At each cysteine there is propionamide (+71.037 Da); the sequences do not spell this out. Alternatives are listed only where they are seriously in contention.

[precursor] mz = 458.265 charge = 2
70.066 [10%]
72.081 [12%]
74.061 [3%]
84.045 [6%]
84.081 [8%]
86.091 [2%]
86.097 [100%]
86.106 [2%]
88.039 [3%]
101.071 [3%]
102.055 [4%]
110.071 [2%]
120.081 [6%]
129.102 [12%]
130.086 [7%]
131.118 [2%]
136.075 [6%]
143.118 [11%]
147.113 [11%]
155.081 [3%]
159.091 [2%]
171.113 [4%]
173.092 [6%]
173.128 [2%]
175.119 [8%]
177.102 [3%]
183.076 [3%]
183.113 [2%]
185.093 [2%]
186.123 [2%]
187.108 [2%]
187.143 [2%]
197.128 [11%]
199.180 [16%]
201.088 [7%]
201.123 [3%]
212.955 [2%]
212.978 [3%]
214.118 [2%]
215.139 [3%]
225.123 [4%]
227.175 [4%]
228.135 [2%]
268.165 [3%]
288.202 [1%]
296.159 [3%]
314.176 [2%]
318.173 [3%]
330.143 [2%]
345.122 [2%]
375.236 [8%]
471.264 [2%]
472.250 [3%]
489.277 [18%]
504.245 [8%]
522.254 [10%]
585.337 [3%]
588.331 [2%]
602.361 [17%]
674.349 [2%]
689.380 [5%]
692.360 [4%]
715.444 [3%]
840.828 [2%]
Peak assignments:
175.12,y1 +R
288.20,y2 +I
375.24,y3 +S
489.28,y4 +N
602.36,y5 +L
715.44,y6 +I
201.09,b2 +EA
471.26,y4-H2O
472.25,y4-NH3
585.34,y5-NH3
183.08,b2-H2O
296.16,b3-H2O
102.06,a1
173.09,a2
173.13,SI-CO internal
183.11,SI-H2O internal
199.18,IL-CO internal
201.12,SI internal
227.18,IL internal
228.14,LN internal
84.05,E-H2O immonium
86.10,L/I immonium
Suggested sequence: EAILNSIR - confident
Mods: none; Chemical formula: C39H70N12O13; Calculated mass: 914.5185 Da; Share of listed intensity explained: 54%; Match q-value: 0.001; Protein match: Ribosome-releasing factor 2, mitochondrial (GFM2, A6QNM2); Protein's organism: Bos taurus; Measured neutral mass: 914.515 Da; Stretches of unproven order: E1-A2

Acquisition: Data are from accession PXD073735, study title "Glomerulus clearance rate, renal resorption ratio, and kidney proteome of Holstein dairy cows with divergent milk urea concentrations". The sample material stems from Bos taurus. The sample: strain: German Holstein; material: kidney cortex and medulla; medium: total mixed ration, 15% crude protein. The proteins were cleaved with trypsin. Instrument used: Q Exactive HF.